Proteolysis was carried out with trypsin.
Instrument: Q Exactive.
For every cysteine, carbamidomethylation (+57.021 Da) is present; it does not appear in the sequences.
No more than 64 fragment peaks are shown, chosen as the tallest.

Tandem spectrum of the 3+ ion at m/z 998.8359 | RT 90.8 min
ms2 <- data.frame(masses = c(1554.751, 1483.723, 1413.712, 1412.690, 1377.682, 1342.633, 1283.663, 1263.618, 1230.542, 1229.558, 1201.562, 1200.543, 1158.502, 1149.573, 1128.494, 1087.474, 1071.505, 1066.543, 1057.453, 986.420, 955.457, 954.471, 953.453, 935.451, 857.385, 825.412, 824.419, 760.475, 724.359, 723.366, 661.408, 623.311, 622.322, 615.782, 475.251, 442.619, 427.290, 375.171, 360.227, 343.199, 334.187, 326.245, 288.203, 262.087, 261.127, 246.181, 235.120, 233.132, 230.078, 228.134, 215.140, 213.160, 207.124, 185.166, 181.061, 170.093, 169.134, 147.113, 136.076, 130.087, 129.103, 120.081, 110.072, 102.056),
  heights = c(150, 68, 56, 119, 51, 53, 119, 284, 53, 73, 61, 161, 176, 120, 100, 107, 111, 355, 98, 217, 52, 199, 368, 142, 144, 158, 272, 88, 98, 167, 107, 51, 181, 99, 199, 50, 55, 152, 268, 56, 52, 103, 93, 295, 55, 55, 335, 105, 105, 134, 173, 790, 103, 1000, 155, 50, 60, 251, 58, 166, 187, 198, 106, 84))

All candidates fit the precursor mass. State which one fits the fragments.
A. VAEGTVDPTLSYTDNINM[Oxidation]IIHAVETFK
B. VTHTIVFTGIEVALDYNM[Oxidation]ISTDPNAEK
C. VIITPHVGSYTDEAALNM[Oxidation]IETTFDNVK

Final answer: C, VIITPHVGSYTDEAALNM[Oxidation]IETTFDNVK. The matched b and y ions number 2 for A, 1 for B and 17 for C.

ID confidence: 0.99
Fragment matches: 185.166: a2, 213.160: b2, 953.453: y8, 1066.543: y9, 235.120: int. PH, 262.087: int. NM[Oxidation], 1263.618: y11-CH4SO, 824.419: y7, 360.227: y3, 147.113: y1, 475.251: y4, 120.081: Imm-F, 129.103: y1-H2O, 622.322: y5, 215.140: int. IT, 723.366: y6, 130.087: y1-NH3, 375.171: int. LNM[Oxidation], 935.451: y8-H2O, 228.134: int. LN, 1149.573: y10-CH4SO, 1283.663: b12, 1412.690: b13, 661.408: b6, 110.072: Imm-H, 233.132: int. M[Oxidation]I-CO, 230.078: int. DN, 207.124: int. PH-CO, 326.245: b3, 760.475: b7, 102.056: Imm-E, 1483.723: b14, 136.076: Imm-Y, 343.199: y3-NH3, 261.127: int. M[Oxidation]I, 427.290: b4, 246.181: y2, 334.187: int. PHV, 955.457: y17-H2O 2+